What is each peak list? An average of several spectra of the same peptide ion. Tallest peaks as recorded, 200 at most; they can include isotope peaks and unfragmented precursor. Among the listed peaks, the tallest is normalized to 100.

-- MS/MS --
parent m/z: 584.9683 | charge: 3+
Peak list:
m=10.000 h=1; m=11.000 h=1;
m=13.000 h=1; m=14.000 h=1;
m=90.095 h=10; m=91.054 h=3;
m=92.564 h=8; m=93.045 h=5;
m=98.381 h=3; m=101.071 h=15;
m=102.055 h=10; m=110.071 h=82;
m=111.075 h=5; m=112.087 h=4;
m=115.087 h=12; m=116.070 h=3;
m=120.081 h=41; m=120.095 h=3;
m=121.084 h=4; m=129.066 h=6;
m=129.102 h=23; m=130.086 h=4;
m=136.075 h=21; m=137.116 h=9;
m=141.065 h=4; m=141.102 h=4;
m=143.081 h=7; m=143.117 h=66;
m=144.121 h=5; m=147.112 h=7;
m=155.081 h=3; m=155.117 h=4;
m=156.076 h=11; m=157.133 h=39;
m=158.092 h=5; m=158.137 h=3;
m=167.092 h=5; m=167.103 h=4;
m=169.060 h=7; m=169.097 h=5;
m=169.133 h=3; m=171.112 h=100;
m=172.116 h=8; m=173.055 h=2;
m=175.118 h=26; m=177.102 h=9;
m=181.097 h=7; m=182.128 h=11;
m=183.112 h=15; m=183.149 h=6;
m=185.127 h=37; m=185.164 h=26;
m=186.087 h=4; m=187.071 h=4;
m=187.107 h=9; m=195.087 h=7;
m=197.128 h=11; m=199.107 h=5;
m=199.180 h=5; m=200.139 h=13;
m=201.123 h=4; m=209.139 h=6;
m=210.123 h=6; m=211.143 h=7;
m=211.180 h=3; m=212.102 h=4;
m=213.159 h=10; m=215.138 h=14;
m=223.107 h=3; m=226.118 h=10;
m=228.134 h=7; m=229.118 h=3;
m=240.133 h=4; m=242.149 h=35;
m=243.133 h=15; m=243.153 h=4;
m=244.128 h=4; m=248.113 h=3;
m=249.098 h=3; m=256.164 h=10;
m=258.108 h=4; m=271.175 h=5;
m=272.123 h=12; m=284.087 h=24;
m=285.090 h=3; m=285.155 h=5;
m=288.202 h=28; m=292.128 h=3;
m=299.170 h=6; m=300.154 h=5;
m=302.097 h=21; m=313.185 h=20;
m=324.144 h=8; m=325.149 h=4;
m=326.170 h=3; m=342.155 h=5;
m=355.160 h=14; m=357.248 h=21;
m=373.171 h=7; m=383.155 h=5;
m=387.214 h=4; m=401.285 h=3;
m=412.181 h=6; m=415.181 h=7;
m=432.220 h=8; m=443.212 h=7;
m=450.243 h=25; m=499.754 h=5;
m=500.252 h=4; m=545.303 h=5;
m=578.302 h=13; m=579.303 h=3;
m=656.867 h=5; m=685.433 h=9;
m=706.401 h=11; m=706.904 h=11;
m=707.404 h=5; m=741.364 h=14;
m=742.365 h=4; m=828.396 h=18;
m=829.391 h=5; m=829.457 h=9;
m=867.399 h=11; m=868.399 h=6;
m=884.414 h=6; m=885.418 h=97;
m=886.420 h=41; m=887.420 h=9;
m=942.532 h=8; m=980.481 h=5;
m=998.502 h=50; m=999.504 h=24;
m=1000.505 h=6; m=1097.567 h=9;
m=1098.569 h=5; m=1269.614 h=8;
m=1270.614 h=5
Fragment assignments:
| m/z | ion |
|---|---|
| 185.127 | y1 +R(+10.01) |
| 256.164 | y2 +A |
| 313.185 | y3 +G |
| 450.243 | y4 +H |
| 578.302 | y5 +Q |
| 741.364 | y6 +Y |
| 828.396 | y7 +S |
| 885.418 | y8 +G |
| 443.212 | y8^2 |
| 998.502 | y9 +L |
| 499.754 | y9^2 |
| 1097.567 | y10 +V |
| 1269.614 | y12 +GD |
| 171.112 | b2 +VA |
| 242.149 | b3 +A |
| 867.399 | y8-18 |
| 980.481 | y9-18 |
| 143.117 | a2 |
| 115.087 | internal AA-28 |
| 129.066 | internal GA |
| 143.081 | internal AA |
| 167.092 | internal HG-28 |
| 169.060 | internal EG-18 |
| 173.055 | internal GD |
| 185.164 | internal VL-28 |
| 187.071 | internal EG |
| 195.087 | internal HG |
| 213.159 | internal VL |
| 215.138 | internal LE-28 |
| 243.133 | internal LE |
| 272.123 | internal GDV |
| 284.087 | internal EGD-18 |
| 292.128 | internal YQ |
| 300.154 | internal LEG |
| 302.097 | internal EGD |
| 415.181 | internal LEGD |
| 101.071 | imm Q |
| 102.055 | imm E |
| 110.071 | imm H |
| 136.075 | imm Y |
| 111.075 | imm H 13C |
| 144.121 | a2 13C |
| 172.116 | b2 13C |
| 243.153 | b3 13C |
| 285.090 | internal EGD-18 13C |
| 500.252 | y9^2 13C |
| 579.303 | y5 13C |
| 742.365 | y6 13C |
| 829.391 | y7 13C |
| 868.399 | y8-18 13C |
| 886.420 | y8 13C |
| 887.420 | y8 13C2 |
| 999.504 | y9 13C |
| 1000.505 | y9 13C2 |
| 1098.569 | y10 13C |
| 1270.614 | y12 13C |
Candidate peptides:
- VAALEGDVLGSYQHGAR(+10.01) (confident, 99%)
Matched intensity: 62%
Bonds covered: 13 of 16
Source protein: Elongation factor Ts (tsf, P0A6P1)

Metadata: Species sampled: Escherichia coli. Precursors were fragmented using HCD.